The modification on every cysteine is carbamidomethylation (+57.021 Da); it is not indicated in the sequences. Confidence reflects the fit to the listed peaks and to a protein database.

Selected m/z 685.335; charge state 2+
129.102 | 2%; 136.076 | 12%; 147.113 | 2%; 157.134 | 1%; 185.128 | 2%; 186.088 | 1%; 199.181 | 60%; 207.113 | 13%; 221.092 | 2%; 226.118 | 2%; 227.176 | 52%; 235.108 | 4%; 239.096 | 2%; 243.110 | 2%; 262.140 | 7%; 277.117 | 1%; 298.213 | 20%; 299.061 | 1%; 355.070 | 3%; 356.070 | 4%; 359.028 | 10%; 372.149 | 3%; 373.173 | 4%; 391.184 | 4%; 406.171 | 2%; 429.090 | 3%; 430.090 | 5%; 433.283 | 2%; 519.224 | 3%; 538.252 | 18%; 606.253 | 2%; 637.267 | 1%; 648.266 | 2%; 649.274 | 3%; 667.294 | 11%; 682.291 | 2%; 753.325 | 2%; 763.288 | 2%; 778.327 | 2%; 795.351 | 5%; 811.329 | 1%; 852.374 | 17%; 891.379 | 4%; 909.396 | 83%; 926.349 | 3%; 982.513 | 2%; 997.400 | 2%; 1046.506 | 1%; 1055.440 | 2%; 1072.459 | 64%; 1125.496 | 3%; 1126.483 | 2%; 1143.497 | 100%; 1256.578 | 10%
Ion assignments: {"147.113": "y1", "262.140": "y2", "391.184": "y3", "538.252": "y4", "667.294": "y5", "795.351": "y6", "852.374": "y7", "909.396": "y8", "1072.459": "y9", "1143.497": "y10", "1256.578": "y11", "227.176": "b2", "298.213": "b3", "129.102": "y1-H2O", "373.173": "y3-H2O", "778.327": "y6-NH3", "891.379": "y8-H2O", "1055.440": "y9-NH3", "1125.496": "y10-H2O", "199.181": "a2", "157.134": "int(LA-CO)", "185.128": "int(LA)", "186.088": "int(GQ)", "207.113": "int(AY-CO)", "221.092": "int(YG)", "235.108": "int(AY)", "243.110": "int(GGQ)", "277.117": "int(EF)", "372.149": "int(GGQE)", "406.171": "int(YGGQ)", "136.076": "Y immonium"}
Likeliest peptide: LLAYGGQEFEDK
Reliability: firm
Mods: none
Molecular formula: C62H92N14O21
Calculated mass: 1368.6561 Da
Explained intensity: 89%
Protein: glutathione transferase (LOC113497263, A0A7E5VWQ0)
Location: 21-32
Species: Trichoplusia ni
Precursor neutral mass: 1368.655 Da
Order taken from the database: none

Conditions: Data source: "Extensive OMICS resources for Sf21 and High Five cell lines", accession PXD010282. Organisms in this study: Spodoptera frugiperda and Trichoplusia ni. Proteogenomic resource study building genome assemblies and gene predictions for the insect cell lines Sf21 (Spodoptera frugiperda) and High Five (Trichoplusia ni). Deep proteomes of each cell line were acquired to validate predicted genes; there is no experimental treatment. Sample conditions: strain: High Five; material: cells; extract: tryptic peptides, high pH reversed-phase prefractionated; method: MaxQuant Andromeda peak list, HCD FTMS. Protease: trypsin. Processing: isotope clusters collapsed and converted to charge 1; other peaks left as measured.